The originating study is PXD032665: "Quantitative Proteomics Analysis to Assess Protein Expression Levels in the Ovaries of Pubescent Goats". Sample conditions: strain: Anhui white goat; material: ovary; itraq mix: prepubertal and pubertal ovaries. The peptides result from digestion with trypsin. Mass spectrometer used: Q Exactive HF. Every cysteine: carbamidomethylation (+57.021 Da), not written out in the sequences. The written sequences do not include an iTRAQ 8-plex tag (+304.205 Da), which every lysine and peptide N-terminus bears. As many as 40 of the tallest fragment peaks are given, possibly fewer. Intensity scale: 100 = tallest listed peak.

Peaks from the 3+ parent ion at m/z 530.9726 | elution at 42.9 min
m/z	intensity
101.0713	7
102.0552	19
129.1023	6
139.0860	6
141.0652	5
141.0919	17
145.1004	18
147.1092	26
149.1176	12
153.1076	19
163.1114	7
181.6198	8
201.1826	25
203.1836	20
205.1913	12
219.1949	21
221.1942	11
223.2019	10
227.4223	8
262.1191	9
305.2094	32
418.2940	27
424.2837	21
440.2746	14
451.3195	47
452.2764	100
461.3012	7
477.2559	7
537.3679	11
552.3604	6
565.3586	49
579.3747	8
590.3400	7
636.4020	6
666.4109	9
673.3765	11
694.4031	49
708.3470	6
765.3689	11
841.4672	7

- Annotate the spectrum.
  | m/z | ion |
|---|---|
| 451.3195 | y1 |
| 636.4020 | y3 |
| 452.2764 | b1 |
| 565.3586 | b2 |
| 694.4031 | b3 |
| 841.4672 | b4 |
| 424.2837 | a1 |
| 537.3679 | a2 |
| 666.4109 | a3 |
| 102.0552 | E immonium |
| 305.2094 | cleaved tag |

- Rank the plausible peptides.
  FIEFNANK
Certainty: 98%

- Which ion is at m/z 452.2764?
  The m/z 452.2764 peak is b1, meaning the first residue (F), charge 1+.